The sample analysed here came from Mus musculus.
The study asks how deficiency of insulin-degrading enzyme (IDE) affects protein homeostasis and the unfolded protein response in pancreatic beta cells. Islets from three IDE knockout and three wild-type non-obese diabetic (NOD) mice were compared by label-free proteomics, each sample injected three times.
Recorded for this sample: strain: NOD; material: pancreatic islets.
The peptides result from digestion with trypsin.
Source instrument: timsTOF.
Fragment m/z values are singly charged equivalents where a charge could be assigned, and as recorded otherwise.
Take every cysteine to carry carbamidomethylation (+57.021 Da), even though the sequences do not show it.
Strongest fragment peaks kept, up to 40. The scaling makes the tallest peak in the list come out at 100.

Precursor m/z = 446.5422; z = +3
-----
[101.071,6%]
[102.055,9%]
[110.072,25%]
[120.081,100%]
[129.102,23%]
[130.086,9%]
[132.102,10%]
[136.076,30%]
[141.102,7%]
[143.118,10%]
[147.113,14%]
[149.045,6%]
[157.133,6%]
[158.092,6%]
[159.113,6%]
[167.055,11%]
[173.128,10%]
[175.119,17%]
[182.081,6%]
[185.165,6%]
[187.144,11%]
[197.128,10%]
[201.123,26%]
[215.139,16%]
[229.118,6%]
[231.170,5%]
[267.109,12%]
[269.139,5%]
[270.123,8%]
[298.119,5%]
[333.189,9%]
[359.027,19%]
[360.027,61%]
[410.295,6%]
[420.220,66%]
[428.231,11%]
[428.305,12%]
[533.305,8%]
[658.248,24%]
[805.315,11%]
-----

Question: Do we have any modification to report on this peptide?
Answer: None to report.

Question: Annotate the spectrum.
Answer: 102.055 is imm. E, 110.072 is imm. H, 120.081 is imm. F, 158.092 is y1-NH3, 173.128 is int(IS-CO), 175.119 is y1, 201.123 is int(IS), 267.109 is b2, 333.189 is y3, 420.220 is y4, 533.305 is y5, 658.248 is b5, 805.315 is b6

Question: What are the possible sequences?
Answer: HEEFDFISGTR
Probability: 99%

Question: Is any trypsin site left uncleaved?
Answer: The peptide contains none.